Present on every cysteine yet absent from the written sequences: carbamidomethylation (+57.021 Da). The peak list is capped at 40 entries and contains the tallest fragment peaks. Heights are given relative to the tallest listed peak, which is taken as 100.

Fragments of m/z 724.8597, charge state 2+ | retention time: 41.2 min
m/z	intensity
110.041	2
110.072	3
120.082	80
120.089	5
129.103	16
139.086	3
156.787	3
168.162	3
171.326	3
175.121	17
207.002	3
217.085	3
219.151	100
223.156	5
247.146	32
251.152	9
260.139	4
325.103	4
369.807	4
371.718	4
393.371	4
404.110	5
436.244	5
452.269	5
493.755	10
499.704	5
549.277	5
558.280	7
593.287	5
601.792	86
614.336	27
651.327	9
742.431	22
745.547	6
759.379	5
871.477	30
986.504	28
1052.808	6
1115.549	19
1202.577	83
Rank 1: FVSEDEKYYLR (confidence 0.99)
Theoretical neutral mass: 1447.6983 Da
Precursor mass error: +4.5 ppm
Matched intensity: 85%
Cleavages seen: 8 of 10
Protein: tRNA wybutosine-synthesizing protein 5 (TYW5, A2RUC4)
Location: 98-108
Observed mass: 1447.705 Da
Order taken from the database: Y8-L10
Ion assignments: 120.082 imm F, 175.121 y1, 217.085 internal-SE, 219.151 a2, 247.146 b2, 371.718 y5^2, 436.244 y6^2, 493.755 y7^2, 549.277 y8-18^2, 558.280 y8^2, 593.287 y9-17^2, 601.792 y9^2, 614.336 y4, 651.327 y10^2, 742.431 y5, 871.477 y6, 986.504 y7, 1115.549 y8, 1202.577 y9

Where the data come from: The sample originates from Homo sapiens. How were the ions fragmented? By HCD.